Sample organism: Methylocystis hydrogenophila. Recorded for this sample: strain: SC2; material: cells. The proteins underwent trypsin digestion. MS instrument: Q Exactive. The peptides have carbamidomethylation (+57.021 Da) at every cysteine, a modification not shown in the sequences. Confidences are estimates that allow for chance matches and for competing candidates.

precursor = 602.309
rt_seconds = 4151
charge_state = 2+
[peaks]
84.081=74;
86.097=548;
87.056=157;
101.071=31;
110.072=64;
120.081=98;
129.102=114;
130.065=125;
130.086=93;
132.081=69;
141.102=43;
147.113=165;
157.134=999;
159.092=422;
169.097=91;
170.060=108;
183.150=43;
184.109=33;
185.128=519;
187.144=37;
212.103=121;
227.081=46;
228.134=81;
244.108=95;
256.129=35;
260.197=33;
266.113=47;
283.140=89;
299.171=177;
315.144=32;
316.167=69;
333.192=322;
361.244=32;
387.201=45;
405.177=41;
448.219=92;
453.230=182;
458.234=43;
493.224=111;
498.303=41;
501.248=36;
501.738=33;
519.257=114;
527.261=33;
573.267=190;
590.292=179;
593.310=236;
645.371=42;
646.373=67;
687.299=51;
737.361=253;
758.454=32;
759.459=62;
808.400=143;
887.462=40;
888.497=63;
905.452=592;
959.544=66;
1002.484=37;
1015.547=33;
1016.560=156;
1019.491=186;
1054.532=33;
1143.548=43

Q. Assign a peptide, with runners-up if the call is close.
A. AINPAFAADWK (confidence 99%)

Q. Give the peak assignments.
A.
- immonium K-NH3, 84.081
- immonium L/I, 86.097
- immonium N, 87.056
- immonium F, 120.081
- y1-H2O, 129.102
- y1-NH3, 130.086
- int. PA-CO, 141.102
- y1, 147.113
- a2, 157.134
- immonium W, 159.092
- int. PA, 169.097
- int. NP-CO, 184.109
- b2, 185.128
- int. NP, 212.103
- int. IN, 228.134
- int. NPA, 283.140
- b3, 299.171
- y2-NH3, 316.167
- y2, 333.192
- int. PAFA, 387.201
- int. FAAD, 405.177
- y3, 448.219
- y8²⁺, 453.230
- y4-H2O, 501.248
- y9-NH3²⁺, 501.738
- y4, 519.257
- y5-NH3, 573.267
- y5, 590.292
- parent-H2O²⁺, 593.310
- y6, 737.361
- y7, 808.400
- y8, 905.452
- y9, 1019.491
Probably mixed in: WGAEIFHTLK/2 at m/z 601.32, with b2 244.108, y2 260.197, b3 315.144, y3 361.244, y4 498.303, y5 645.371, y6 758.454